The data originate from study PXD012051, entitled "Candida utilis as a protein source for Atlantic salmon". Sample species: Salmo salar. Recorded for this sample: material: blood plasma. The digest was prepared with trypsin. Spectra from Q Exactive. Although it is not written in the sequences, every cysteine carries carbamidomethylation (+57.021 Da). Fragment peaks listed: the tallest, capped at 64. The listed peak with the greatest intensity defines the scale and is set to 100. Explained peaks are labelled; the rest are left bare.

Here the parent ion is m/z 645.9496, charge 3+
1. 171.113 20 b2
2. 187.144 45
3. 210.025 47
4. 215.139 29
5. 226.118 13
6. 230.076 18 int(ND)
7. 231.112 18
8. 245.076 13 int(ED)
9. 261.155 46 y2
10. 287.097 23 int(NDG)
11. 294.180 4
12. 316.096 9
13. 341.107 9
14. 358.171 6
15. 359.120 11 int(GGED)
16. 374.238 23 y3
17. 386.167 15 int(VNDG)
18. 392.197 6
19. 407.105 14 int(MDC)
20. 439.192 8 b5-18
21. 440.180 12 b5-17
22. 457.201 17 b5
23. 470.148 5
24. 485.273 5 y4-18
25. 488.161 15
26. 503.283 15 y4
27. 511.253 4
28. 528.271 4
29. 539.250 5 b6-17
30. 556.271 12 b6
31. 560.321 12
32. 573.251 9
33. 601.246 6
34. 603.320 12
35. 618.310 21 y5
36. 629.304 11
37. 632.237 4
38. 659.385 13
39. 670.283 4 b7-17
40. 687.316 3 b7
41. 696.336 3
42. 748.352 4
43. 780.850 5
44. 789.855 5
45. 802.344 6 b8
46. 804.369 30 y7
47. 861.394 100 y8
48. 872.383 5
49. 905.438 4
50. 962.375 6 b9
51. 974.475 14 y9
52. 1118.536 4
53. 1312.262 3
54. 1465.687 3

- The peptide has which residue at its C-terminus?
  K (lysine).

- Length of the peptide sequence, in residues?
  A total of 18 residues.

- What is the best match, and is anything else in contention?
  AVNDGVMDCLGGEDEINK
ID confidence: 0.99

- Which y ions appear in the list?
  y2, y3, y4, y5, y7, y8 and y9.

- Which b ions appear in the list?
  b2, b5, b6, b7, b8 and b9.